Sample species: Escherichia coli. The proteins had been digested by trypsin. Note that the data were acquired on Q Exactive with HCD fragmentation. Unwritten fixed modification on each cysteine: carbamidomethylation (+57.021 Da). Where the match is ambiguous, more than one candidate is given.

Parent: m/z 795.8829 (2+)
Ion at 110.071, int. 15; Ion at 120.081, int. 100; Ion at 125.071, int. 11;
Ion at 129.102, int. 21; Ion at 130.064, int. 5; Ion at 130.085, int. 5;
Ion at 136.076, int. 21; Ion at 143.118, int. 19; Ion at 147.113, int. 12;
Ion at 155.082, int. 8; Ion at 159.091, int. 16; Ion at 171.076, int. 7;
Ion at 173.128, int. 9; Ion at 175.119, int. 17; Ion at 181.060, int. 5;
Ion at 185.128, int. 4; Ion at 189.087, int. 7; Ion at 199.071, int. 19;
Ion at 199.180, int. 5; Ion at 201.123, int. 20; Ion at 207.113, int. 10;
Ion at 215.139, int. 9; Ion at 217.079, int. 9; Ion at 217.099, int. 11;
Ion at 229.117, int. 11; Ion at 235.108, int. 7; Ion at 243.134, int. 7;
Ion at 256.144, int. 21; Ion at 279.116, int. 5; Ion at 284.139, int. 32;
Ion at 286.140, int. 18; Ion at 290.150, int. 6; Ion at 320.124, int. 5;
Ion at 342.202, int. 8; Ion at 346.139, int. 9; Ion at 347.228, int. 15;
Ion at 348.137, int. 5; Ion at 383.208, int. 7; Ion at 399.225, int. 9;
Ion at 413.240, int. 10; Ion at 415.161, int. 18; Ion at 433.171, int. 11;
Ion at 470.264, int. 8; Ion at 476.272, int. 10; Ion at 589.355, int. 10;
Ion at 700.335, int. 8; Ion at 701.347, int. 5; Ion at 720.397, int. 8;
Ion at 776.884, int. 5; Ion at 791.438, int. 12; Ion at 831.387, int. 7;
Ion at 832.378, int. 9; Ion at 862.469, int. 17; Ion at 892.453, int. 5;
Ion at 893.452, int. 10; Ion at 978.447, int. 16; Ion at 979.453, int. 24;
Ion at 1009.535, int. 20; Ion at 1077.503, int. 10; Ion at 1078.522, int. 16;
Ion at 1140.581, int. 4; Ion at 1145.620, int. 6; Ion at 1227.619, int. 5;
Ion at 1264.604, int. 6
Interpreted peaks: 147.113 -> y1 | 347.228 -> y3 | 476.272 -> y4 | 589.355 -> y5 | 720.397 -> y6 | 791.438 -> y7 | 862.469 -> y8 | 1009.535 -> y9 | 1140.581 -> y10 | 1227.619 -> y11 | 217.079 -> b2 | 129.102 -> y1-18 | 130.085 -> y1-17 | 199.071 -> b2-18 | 346.139 -> b3-18 | 433.171 -> b4-18 | 189.087 -> a2 | 290.150 -> internal-FAA | 120.081 -> imm(F)
Call: ESFSMFAAMLESLK
Confidence: almost certain, 99%
Molecular formula: C71H111N15O22S2 | Error: +2.7 ppm | Explained intensity: 38% | Bonds covered: 11 of 13 | Protein: Protein translocase subunit SecA (secA, Q8X996) | Protein's organism: Escherichia coli | Observed mass: 1589.751 Da